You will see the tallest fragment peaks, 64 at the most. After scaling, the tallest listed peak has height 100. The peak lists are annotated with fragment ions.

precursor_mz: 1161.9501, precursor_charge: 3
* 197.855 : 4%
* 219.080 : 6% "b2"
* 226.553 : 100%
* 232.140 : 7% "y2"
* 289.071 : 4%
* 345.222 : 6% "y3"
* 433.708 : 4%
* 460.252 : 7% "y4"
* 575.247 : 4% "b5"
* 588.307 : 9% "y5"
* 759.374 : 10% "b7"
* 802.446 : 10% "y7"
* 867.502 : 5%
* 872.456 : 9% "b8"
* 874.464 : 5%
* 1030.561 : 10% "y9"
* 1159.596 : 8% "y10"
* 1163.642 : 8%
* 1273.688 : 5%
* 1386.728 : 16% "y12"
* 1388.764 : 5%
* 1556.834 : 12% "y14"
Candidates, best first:
#1 AM[Oxidation]LQDIAILTGGIVASEEVGINLEDLTLQDLGR: 0.90
Precursor mass error: +3.1 ppm
Explained intensity: 45%
Organism: Fervidobacterium changbaicum
Residues whose order the peaks leave open: A1-M2, L3-D5, I6-A7, L9-V19, G20-I21, N22-L23, D25-L26, T27-L28, G32-R33

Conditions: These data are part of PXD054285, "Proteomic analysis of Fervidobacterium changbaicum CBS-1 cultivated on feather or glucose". The sample under study is from Fervidobacterium changbaicum. Sample details: strain: CBS-1; genome: CP026721. The peptides come from proteins digested with trypsin. Acquisition instrument: Orbitrap Exploris 480.